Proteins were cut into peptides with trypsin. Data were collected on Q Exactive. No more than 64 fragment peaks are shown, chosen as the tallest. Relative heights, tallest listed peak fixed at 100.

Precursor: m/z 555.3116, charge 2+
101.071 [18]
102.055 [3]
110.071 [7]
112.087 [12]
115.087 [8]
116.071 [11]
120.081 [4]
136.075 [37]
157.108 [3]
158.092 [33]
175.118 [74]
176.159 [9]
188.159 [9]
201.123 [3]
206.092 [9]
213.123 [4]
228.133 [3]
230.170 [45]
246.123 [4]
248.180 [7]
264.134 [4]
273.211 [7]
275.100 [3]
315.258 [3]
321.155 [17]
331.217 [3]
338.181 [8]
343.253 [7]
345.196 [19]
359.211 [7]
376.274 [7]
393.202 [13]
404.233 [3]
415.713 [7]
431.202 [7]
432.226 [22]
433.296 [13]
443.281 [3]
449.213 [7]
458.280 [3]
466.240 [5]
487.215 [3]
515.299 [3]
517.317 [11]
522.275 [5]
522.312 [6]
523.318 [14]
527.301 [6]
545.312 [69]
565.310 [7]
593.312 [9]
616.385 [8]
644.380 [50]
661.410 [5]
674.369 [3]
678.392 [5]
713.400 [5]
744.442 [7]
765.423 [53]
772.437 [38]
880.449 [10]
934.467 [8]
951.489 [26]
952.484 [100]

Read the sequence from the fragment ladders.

With a charge of 2+, the precursor at m/z 555.3116 amounts to 1108.609 Da as a neutral molecule.

y series | from C-terminus | start H2O + H+ (19.018):
y1 175.118: +156.100 = R
y2 338.181: +163.063 = Y
y3 466.240: +128.059 = Q
y4 565.310: +99.070 = V
y5 678.392: +113.082 = L/I
y6 765.423: +87.031 = S
MH+ minus the last y ion: 344.19 = D with the terminal +229.16

Beginning at a proton (1.007), read the b ions from the N-terminus:
b1 345.196: +344.189 = D with the terminal +229.16
b2 432.226: +87.030 = S
b3 545.312: +113.086 = L/I
b4 644.380: +99.068 = V
b5 772.437: +128.057 = Q
From the last b ion to the whole peptide (MH+, less water): 319.17 = a gap that could be R + Y

(+229.16)-DSLVQYR, calculated mass 1108.608 Da, is the peptide that was matched. Telling L from I takes more than these masses.

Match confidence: 0.99
Peak identities:
ion	m/z
imm Q	101.071
imm R-NH3	112.087
imm Y	136.075
y1-H2O	157.108
y1-NH3	158.092
y1	175.118
internal SL	201.123
internal VQ	228.133
cleaved tag	230.170
y2-NH3	321.155
y2	338.181
b1	345.196
a2	404.233
b2	432.226
y3-NH3	449.213
y3	466.240
a3	517.317
b3-H2O	527.301
b3	545.312
y4	565.310
a4	616.385
b4	644.380
y5	678.392
a5	744.442
y6	765.423
b5	772.437